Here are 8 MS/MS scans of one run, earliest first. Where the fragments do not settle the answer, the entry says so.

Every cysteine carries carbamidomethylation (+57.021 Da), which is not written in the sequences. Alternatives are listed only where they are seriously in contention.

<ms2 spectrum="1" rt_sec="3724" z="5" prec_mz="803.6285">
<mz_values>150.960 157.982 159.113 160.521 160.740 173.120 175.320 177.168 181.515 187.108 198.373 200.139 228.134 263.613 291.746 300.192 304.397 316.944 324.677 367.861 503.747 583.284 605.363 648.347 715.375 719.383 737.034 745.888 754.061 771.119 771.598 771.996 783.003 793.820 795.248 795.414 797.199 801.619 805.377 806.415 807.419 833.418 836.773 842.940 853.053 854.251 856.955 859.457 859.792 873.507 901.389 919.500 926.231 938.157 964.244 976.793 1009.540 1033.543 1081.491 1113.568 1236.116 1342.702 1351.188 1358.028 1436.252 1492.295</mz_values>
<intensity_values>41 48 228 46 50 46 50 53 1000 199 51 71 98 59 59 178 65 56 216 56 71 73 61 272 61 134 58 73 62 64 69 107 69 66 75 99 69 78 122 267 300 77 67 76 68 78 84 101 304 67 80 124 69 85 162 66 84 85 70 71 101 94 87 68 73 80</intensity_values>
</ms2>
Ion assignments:
| m/z | ion |
|---|---|
| 159.113 | a2 |
| 187.108 | b2 |
| 228.134 | internal VGA |
| 300.192 | b3 |
| 324.677 | y5^2 |
| 648.347 | y5 |
| 719.383 | y6 |
| 806.415 | y7 |
| 873.507 | b8 |
| 919.500 | y8 |
| 1033.543 | y9 |
Assignment: SVLVDFLVGAGIKPTSIVSYNHLGNNDGLNLSAPQTFR (confidence 0.60)

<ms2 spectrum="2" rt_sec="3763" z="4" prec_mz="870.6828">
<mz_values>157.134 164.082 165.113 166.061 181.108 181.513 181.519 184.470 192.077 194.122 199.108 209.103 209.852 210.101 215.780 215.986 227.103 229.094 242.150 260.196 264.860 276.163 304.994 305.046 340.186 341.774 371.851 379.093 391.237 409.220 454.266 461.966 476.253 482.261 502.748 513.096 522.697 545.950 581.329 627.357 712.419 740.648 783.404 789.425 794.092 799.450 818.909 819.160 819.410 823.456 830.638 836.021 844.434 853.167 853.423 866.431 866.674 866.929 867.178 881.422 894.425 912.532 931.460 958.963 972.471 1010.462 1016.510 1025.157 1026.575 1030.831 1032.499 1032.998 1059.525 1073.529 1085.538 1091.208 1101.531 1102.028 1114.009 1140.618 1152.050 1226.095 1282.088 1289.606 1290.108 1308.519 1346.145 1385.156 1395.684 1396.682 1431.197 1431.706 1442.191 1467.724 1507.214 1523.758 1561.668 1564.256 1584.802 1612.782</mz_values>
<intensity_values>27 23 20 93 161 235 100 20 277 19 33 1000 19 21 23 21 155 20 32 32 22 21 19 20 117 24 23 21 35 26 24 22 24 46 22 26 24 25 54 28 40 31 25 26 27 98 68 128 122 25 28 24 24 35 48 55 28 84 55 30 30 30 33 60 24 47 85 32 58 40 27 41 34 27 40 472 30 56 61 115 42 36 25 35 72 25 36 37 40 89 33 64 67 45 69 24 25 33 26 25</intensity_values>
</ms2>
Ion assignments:
| m/z | ion |
|---|---|
| 181.108 | a2 |
| 199.108 | internal PE-28 |
| 209.103 | b2 |
| 227.103 | internal PE |
| 229.094 | internal NN |
| 242.150 | internal AAV |
| 260.196 | y2 |
| 340.186 | internal PEL |
| 391.237 | y3 |
| 409.220 | internal LSHA |
| 482.261 | internal PELAA |
| 581.329 | internal PELAAV |
| 627.357 | y11^2 |
| 712.419 | y6 |
| 789.425 | b8 |
| 799.450 | y7 |
| 866.431 | p-17^4 |
| 866.674 | p-17^4 13C |
| 866.929 | p-17^4 13C2 |
| 867.178 | p-17^4 13C3 |
| 894.425 | b24^3 |
| 912.532 | y8 |
| 958.963 | y17^2 |
| 1026.575 | y9 |
| 1032.499 | y18^2 |
| 1032.998 | y18^2 13C |
| 1091.208 | y29^3 |
| 1114.009 | b20^2 |
| 1140.618 | y10 |
| 1289.606 | y22^2 |
| 1290.108 | y22^2 13C |
| 1346.145 | y23^2 |
| 1395.684 | y24^2 |
| 1431.197 | y25^2 |
| 1431.706 | y25^2 13C |
| 1584.802 | y14 |
Assignment: AHPELAAVLEFTHFACTSEDINNLSHALMLK (confidence 0.99)
Molecular formula: C154H239N41O47S2; Intensity explained: 54%

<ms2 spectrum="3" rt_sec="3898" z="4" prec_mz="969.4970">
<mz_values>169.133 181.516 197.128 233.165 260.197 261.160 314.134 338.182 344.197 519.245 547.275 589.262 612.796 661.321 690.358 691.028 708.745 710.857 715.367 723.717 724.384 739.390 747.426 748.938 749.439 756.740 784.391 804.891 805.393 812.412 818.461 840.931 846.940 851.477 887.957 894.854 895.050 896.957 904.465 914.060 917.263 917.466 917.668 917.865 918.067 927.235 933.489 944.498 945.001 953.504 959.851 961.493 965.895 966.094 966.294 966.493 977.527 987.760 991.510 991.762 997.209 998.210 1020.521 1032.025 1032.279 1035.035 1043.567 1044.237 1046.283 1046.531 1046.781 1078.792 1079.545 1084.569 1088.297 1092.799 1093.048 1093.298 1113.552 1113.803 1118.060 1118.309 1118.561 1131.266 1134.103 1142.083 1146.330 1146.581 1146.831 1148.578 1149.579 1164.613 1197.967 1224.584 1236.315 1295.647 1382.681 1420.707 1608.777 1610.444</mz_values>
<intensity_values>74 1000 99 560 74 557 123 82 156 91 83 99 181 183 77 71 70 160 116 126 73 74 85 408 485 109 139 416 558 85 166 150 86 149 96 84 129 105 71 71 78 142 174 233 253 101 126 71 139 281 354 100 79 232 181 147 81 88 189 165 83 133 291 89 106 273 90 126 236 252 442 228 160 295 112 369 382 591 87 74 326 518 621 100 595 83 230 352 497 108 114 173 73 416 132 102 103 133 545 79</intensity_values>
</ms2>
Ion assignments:
| m/z | ion |
|---|---|
| 260.197 | y2 |
| 314.134 | internal PES |
| 589.262 | internal PESFQ |
| 690.358 | b18^3 |
| 739.390 | b13^2 |
| 747.426 | y7 |
| 804.891 | y15^2 |
| 805.393 | y15^2 13C |
| 818.461 | y8 |
| 887.957 | b16-18^2 |
| 896.957 | b16^2 |
| 933.489 | y9 |
| 944.498 | b17-18^2 |
| 945.001 | b17-18^2 13C |
| 953.504 | b17^2 |
| 977.527 | b8 |
| 1020.521 | y10 |
| 1035.035 | b18^2 |
| 1084.569 | b19^2 |
| 1134.103 | b20^2 |
| 1148.578 | y11 |
| 1149.579 | y11 13C |
| 1295.647 | y12 |
| 1382.681 | y13 |
| 1608.777 | y15 |
Assignment: LINKHWANCLAGVVDTLYVVPESFQSDAETSGLIK (confidence 0.90)
Molecular formula: C174H272N44O54S; Intensity explained: 24%

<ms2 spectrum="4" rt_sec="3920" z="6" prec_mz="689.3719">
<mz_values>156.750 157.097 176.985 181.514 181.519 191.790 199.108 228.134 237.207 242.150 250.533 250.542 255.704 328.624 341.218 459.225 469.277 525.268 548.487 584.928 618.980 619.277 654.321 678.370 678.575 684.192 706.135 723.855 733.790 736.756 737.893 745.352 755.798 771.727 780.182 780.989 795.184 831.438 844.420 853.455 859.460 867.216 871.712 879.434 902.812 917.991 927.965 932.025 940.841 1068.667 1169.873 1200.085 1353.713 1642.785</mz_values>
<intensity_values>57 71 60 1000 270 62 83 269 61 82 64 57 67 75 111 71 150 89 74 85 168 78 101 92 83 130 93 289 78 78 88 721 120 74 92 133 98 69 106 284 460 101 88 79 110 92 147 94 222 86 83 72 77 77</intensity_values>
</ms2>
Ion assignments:
| m/z | ion |
|---|---|
| 228.134 | b2 |
| 341.218 | b3 |
| 469.277 | b4 |
| 525.268 | y5 |
| 745.352 | y7 |
| 844.420 | y8 |
Assignment: LNLQPTPTFLEKAHQLYEMILVRHGLMLVGYSYGAK (confidence 0.60)

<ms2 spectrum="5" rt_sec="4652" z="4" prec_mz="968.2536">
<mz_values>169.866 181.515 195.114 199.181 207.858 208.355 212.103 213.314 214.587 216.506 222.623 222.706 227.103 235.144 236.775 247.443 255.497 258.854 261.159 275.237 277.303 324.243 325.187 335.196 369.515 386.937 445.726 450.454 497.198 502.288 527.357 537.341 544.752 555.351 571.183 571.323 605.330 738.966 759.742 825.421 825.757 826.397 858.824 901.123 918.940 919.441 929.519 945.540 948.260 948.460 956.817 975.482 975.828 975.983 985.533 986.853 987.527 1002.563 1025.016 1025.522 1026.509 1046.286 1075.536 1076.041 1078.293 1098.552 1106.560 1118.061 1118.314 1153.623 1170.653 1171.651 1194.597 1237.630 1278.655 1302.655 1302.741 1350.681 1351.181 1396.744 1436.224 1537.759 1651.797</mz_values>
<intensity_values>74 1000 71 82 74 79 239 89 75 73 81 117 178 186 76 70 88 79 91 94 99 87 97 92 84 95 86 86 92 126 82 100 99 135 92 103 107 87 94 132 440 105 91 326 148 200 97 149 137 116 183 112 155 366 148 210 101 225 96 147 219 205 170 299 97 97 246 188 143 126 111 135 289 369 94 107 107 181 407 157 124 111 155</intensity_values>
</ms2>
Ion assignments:
| m/z | ion |
|---|---|
| 199.181 | a2 |
| 325.187 | internal PNL |
| 527.357 | a5 |
| 537.341 | b5-18 |
| 555.351 | b5 |
| 825.421 | y21^3 |
| 918.940 | y15^2 |
| 919.441 | y15^2 13C |
| 945.540 | b8 |
| 956.817 | y25^3 |
| 975.482 | y16^2 |
| 975.828 | y26^3 |
| 985.533 | b9-17 |
| 1002.563 | b9 |
| 1025.016 | y17^2 |
| 1025.522 | y17^2 13C |
| 1026.509 | y8 |
| 1075.536 | y18^2 |
| 1076.041 | y18^2 13C |
| 1153.623 | b11-17 |
| 1170.653 | b11 |
| 1171.651 | b11 13C |
| 1194.597 | y10 |
| 1237.630 | y21^2 |
| 1350.681 | y23^2 |
| 1351.181 | y23^2 13C |
| 1396.744 | b13 |
Assignment: LLNTLYNLGPAPEPNLTVLWNDNLPAPFKEFCAK (confidence 0.90)
Molecular formula: C180H273N43O50S; Intensity explained: 37%

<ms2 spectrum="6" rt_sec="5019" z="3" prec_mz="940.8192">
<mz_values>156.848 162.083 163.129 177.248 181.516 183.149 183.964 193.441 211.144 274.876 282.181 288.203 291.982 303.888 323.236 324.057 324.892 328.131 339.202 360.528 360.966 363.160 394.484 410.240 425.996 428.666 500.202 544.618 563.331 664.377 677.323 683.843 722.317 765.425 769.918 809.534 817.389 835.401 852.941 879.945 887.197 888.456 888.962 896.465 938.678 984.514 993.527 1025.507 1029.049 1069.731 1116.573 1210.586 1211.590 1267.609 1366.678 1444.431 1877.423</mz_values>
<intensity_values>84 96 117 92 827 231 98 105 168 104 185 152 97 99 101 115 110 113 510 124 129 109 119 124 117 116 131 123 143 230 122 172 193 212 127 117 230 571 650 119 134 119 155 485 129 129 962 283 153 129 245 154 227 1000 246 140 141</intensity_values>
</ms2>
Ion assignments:
| m/z | ion |
|---|---|
| 183.149 | internal PL-28 |
| 211.144 | internal PL |
| 282.181 | internal LAP |
| 288.203 | y2 |
| 339.202 | internal PLQ |
| 410.240 | internal APLQ |
| 563.331 | y4 |
| 664.377 | y5 |
| 683.843 | y12^2 |
| 765.425 | y6 |
| 817.389 | b8-18 |
| 835.401 | b8 |
| 852.941 | y15^2 |
| 879.945 | y16-17^2 |
| 888.456 | y16^2 |
| 888.962 | y16^2 13C |
| 896.465 | y7 |
| 984.514 | y18-18^2 |
| 993.527 | y18^2 |
| 1025.507 | y8 |
| 1029.049 | y19^2 |
| 1116.573 | b11 |
| 1210.586 | y10 |
| 1211.590 | y10 13C |
| 1267.609 | y11 |
| 1366.678 | y12 |
Assignment: GIFSMDLAPLAPLQVGGQEMTTFQLR (confidence 0.99)
Molecular formula: C126H202N32O37S2; Intensity explained: 64%

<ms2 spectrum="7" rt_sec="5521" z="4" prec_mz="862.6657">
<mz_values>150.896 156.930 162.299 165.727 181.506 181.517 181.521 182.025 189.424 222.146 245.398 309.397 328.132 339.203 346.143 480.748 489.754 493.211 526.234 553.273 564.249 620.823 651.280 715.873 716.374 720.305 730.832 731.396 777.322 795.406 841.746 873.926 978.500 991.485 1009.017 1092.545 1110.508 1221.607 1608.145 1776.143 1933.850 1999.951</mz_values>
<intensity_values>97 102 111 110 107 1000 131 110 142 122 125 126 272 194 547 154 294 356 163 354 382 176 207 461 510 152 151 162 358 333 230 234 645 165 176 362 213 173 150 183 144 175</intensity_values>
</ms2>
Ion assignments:
| m/z | ion |
|---|---|
| 328.132 | b3-18 |
| 339.203 | internal PLQ |
| 346.143 | b3 |
| 480.748 | y8-18^2 |
| 489.754 | y8^2 |
| 493.211 | b4 |
| 526.234 | internal PPAME |
| 553.273 | y4 |
| 564.249 | b5 |
| 651.280 | b6 |
| 715.873 | y12^2 |
| 716.374 | y12^2 13C |
| 720.305 | b7-18 |
| 777.322 | b8-18 |
| 978.500 | y8 |
| 1092.545 | y9 |
Assignment: [Acetyl]-ATMFASSGLPPAMEGLVEDAPLQNPNTLTYNR (confidence 0.90)
Molecular formula: C150H235N39O50S2; Intensity explained: 52%

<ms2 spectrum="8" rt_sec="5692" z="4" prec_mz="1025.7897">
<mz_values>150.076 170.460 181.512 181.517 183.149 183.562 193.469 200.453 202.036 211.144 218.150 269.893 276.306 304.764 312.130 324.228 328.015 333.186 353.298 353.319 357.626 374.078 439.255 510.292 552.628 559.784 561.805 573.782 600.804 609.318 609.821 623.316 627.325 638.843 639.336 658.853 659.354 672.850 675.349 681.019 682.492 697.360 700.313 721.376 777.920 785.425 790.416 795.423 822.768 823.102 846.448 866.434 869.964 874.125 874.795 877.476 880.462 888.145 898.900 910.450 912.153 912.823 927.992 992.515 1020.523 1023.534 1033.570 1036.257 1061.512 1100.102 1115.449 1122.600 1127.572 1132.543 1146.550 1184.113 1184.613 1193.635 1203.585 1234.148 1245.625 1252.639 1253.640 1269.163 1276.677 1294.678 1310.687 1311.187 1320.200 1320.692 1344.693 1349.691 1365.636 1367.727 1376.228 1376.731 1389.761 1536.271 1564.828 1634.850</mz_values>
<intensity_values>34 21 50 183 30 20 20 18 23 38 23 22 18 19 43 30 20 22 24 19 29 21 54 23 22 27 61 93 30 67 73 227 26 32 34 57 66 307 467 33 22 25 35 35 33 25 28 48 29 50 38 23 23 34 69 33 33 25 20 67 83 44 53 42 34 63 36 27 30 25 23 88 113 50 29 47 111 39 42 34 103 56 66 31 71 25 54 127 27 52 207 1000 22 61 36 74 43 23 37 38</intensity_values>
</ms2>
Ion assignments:
| m/z | ion |
|---|---|
| 183.149 | internal PI-28 |
| 211.144 | internal PI |
| 218.150 | y2 |
| 312.130 | b3 |
| 324.228 | internal PIL |
| 439.255 | internal PILD |
| 510.292 | internal PILDA |
| 573.782 | b10^2 |
| 623.316 | b11^2 |
| 639.336 | internal PILDAE |
| 672.850 | b12^2 |
| 675.349 | y13^2 |
| 721.376 | b13^2 |
| 777.920 | b14^2 |
| 822.768 | b23^3 |
| 823.102 | b23^3 13C |
| 846.448 | b24^3 |
| 877.476 | y9 |
| 1020.523 | b19^2 |
| 1127.572 | b21^2 |
| 1146.550 | b10 |
| 1184.113 | b22^2 |
| 1184.613 | b22^2 13C |
| 1245.625 | b11 |
| 1252.639 | y12 |
| 1253.640 | y12 13C |
| 1269.163 | b24^2 |
| 1310.687 | b25-18^2 |
| 1311.187 | b25-17^2 |
| 1344.693 | b12 |
| 1349.691 | y13 |
| 1367.727 | b26-17^2 |
| 1376.228 | b26^2 |
| 1376.731 | b26^2 13C |
| 1634.850 | y16 |
Assignment: SSHPGKFEYLVVPILDAEGVDLVATLPPMFGFIEAAAAK (confidence 0.90)
Molecular formula: C192H295N43O54S; Intensity explained: 60%

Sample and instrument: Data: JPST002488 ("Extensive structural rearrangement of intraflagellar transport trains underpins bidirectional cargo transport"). In terms of species, the sample is from Chlamydomonas reinhardtii. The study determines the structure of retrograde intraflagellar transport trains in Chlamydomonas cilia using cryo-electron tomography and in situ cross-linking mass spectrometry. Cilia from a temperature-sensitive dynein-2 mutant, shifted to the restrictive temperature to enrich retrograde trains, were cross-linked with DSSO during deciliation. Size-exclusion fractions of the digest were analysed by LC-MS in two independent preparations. Recorded for this sample: strain: CC-4422 (dhc1b-3, mt+); genotype: dhc1b-3 temperature-sensitive dynein-2 heavy chain mutant; material: cilia; treatment: 34 °C for 10 hours, in situ DSSO cross-linking; medium: Tris-acetate-phosphate (TAP); extract: DSSO cross-linked peptides, size exclusion chromatography fraction; fraction: SEC B2. Cleavage enzyme: trypsin. Acquisition was done on Orbitrap Eclipse.